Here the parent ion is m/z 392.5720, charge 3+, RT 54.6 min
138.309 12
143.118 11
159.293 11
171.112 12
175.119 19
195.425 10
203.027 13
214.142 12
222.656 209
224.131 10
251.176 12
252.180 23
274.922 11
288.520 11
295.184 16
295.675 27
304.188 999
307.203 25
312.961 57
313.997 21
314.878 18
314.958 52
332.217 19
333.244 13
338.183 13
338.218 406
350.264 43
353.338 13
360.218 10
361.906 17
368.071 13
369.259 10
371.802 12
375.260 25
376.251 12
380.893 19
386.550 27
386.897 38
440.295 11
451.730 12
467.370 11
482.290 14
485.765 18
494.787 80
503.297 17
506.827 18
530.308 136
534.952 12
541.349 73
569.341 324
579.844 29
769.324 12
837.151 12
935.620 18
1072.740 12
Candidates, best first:
1) VALREIRRY [90%]
Formula: C52H90N18O13
Precursor mass error: +0.6 ppm
Explained intensity: 54%
Order not fixed by the main ion series: V1-A2, L3-R4, I6-R7, R8-Y9
Interpreted peaks:
ion	m/z
a2	143.118
b2	171.112
y4-NH3++	295.675
y4++	304.188
y2	338.183
precursor-NH3+++	386.897
b4	440.295
y7-NH3++	494.787
y7++	503.297
y8-NH3++	530.308
b5	569.341

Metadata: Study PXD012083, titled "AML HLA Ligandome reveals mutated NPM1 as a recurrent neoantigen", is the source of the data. The sample is from Homo sapiens. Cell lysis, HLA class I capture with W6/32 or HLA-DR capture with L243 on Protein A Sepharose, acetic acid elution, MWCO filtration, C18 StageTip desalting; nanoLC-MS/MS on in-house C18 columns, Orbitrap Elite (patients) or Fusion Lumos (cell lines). Sample conditions: material: peripheral blood mononuclear cells; clinical group: acute myeloid leukemia; extract: HLA-bound peptides (immunoprecipitation). The peptides were measured without protease digestion. Fragmentation = CID.